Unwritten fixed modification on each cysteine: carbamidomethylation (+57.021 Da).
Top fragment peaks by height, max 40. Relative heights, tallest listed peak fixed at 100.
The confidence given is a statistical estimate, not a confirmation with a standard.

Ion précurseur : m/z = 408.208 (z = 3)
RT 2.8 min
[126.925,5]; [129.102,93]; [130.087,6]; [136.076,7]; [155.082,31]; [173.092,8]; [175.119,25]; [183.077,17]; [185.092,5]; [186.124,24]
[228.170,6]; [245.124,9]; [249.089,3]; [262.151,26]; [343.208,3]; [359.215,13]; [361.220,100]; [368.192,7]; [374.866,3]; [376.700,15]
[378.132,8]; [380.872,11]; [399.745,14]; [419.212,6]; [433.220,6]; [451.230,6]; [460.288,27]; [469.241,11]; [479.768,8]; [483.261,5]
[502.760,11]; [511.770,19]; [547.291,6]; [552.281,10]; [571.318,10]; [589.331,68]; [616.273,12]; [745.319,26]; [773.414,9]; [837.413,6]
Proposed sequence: EAGKTM(ox)EVVSR, 99%
Modified residues: oxidation on M6; Elemental formula: C49H87N15O19S; Bond coverage: 9 of 10; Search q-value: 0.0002; Measured neutral mass: 1221.602 Da
Fragment matches: 361.220 = y_3 | 589.331 = y_5 | 460.288 = y_4 | 262.151 = y_2 | 745.319 = b_7-H2O | 175.119 = y_1 | 186.124 = internal GK | 511.770 = y_9²⁺ | 183.077 = b_2-H2O | 616.273 = b_6-H2O | 469.241 = b_5-H2O | 502.760 = y_9-H2O²⁺ | 571.318 = y_5-H2O | 245.124 = y_2-NH3 | 773.414 = y_7-CH4SO | 173.092 = a_2 | 479.768 = y_9-CH4SO²⁺ | 378.132 = internal TM(ox)E | 368.192 = b_4-H2O | 547.291 = y_10²⁺ | 419.212 = y_7²⁺ | 837.413 = y_7 | 483.261 = y_8²⁺ | 185.092 = b_4-NH3²⁺ | 343.208 = y_3-H2O | 249.089 = internal TM(ox)

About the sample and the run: Proteins were digested with trypsin. Fragmentation was carried out by HCD.